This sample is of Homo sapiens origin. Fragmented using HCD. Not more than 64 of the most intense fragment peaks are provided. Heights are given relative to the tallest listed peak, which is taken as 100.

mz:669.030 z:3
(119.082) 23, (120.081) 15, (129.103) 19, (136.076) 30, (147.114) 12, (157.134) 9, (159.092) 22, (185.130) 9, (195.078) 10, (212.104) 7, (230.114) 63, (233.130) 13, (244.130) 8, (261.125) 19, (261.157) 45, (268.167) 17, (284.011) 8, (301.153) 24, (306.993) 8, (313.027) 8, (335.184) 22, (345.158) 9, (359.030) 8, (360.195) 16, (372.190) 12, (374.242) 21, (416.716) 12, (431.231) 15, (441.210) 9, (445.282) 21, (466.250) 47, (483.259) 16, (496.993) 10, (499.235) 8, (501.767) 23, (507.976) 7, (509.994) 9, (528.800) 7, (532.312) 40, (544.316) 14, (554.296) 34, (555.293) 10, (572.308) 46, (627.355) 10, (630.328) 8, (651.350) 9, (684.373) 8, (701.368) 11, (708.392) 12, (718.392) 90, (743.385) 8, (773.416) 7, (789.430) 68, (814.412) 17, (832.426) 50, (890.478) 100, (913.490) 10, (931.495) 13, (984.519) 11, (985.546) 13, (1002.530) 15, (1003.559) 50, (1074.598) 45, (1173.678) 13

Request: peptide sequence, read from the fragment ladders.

With m/z 669.030 and charge 3+, the precursor has a neutral mass of 2004.068 Da.

y-ion series, C-terminus onward, starting at 19.018 (water plus a proton):
y1 147.114: +128.096 = K
y2 261.157: +114.043 = N
y3 374.242: +113.085 = L/I
y4 445.282: +71.040 = A
y5 532.312: +87.030 = S
y6 718.392: +186.080 = W
y7 789.430: +71.038 = A
y8 890.478: +101.048 = T
y9 1003.559: +113.081 = L/I
y10 1074.598: +71.039 = A
y11 1173.678: +99.080 = V
From the last y ion to the intact peptide (MH+): 831.40 = residues left unassigned

b ladder, starting at 1.007 for a proton, read from the N-terminus:
b2 230.114: +229.107 = a gap that may be Q + T (this step gives no order)
b3 301.153: +71.039 = A
b4 372.190: +71.037 = A
b6 572.308: +200.118 = a gap that may be L/I + S, or T + V (this step gives no order)
b8 832.426: +260.118 = a gap that may be L/I + M(+15.99), or P + Y (this step gives no order)
b9 931.495: +99.069 = V
b10 1002.530: +71.035 = A

These steps get as far as (229.107 Da)AA(200.118 Da)(260.118 Da)VALTAWSALNK, leaving the gaps open. Each L may be isoleucine.

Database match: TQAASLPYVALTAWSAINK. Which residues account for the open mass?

TQ weighs 229.106, for the gap of 229.107.
SL weighs 200.116, for the gap of 200.118.
PY weighs 260.116, for the gap of 260.118.
Total: 2004.068 Da calculated, 2004.068 Da from the precursor.

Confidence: 90%
Assignments: y1-H2O 129.103, immonium Y 136.076, y1 147.114, internal-AL-CO 157.134, immonium W 159.092, internal-AL 185.130, b2-H2O 212.104, b2 230.114, internal-PY-CO 233.130, y2-NH3 244.130, internal-PY 261.125, y2 261.157, b3 301.153, internal-AWS 345.158, internal-PYV 360.195, b4 372.190, y3 374.242, internal-PYVA 431.231, b5-H2O 441.210, y4 445.282, y10-H2O(2+) 528.800, y5 532.312, a6 544.316, b6-H2O 554.296, b6 572.308, b7-H2O 651.350, y6-NH3 701.368, y13-H2O(2+) 708.392, y6 718.392, y7 789.430, b8-H2O 814.412, b8 832.426, y8 890.478, b9-H2O 913.490, b9 931.495, b10-H2O 984.519, y9-H2O 985.546, b10 1002.530, y9 1003.559, y10 1074.598, y11 1173.678